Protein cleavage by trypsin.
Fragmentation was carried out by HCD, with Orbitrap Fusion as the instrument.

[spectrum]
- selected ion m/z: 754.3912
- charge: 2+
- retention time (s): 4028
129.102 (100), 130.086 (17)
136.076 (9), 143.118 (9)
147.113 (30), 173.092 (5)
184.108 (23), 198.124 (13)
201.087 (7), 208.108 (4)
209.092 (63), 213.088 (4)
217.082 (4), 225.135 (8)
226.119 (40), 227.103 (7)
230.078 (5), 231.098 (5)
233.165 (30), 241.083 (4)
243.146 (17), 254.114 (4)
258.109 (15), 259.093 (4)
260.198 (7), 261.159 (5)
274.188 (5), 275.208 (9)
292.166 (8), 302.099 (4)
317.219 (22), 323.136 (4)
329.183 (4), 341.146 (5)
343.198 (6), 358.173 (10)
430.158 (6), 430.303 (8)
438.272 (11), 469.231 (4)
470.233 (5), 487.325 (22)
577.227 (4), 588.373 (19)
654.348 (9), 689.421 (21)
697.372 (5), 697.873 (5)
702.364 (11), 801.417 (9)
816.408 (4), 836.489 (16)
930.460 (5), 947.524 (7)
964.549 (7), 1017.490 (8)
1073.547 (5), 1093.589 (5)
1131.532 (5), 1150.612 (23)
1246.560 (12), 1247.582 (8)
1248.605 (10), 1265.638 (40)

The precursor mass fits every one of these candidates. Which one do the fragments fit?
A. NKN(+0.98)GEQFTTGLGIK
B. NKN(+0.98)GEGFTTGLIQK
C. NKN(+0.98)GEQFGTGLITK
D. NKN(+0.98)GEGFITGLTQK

A
The matched b and y ions number 15 for A, 8 for B, 10 for C and 8 for D.

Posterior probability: 0.99
Peak assignments: 129.102: y1-H2O | 1265.638: y12 | 226.119: b2-NH3 | 147.113: y1 | 1150.612: y11 | 317.219: y3 | 487.325: y5 | 689.421: y7 | 588.373: y6 | 243.146: b2 | 130.086: y1-NH3 | 836.489: y8 | 258.109: int. EQ | 358.173: b3 | 430.303: y4 | 225.135: b2-H2O | 947.524: y9-NH3 | 964.549: y9 | 260.198: y2 | 430.158: int. N(+0.98)GEQ | 1093.589: y10 | 697.873: y13²⁺ 13C | 341.146: b3-NH3 | 697.372: y13²⁺ | 302.099: int. N(+0.98)GE | 329.183: int. TGLG